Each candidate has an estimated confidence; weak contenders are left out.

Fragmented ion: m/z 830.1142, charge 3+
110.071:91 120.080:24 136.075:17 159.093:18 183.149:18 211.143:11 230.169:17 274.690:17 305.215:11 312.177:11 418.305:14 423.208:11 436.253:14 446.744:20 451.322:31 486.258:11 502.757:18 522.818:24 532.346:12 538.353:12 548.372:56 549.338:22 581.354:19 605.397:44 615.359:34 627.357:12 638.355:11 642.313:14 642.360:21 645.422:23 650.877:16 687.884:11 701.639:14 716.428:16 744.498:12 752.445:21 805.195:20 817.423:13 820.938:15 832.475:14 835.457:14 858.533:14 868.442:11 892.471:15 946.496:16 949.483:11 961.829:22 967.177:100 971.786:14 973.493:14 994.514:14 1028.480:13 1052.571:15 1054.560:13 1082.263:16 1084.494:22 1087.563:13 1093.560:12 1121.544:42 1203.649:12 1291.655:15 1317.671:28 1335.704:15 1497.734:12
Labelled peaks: 451.322 = y1 +K(+304.21); 538.353 = y2 +S; 752.445 = y4 +VD; 418.305 = b1 +(+304.21)-L; 532.346 = b2 +N; 645.422 = b3 +L; 744.498 = b4 +V; 858.533 = b5 +N; 136.075 = imm Y; 305.215 = whole tag
Sequence: (+304.21)-LNLVNMNNIENYVDSK(+304.21)
Certainty: probable, 90%
Chemical formula: C96[13C]14H180N24[15N]4O34S
Calculated monoisotopic mass: 2487.3289 Da
Cleavages seen: 8 of 15
Neutral mass: 2487.321 Da
Residues whose order the peaks leave open: M6-Y12, V13-D14

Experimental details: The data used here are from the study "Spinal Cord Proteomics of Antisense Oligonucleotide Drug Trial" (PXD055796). Taxon: Homo sapiens. Conditions of this sample: run type: fraction series; material: spinal cord tissue; extract: high-pH reversed-phase peptide fraction; fraction: 05. Protease for the digest: trypsin. Spectra from Orbitrap Astral, fragmentation method HCD.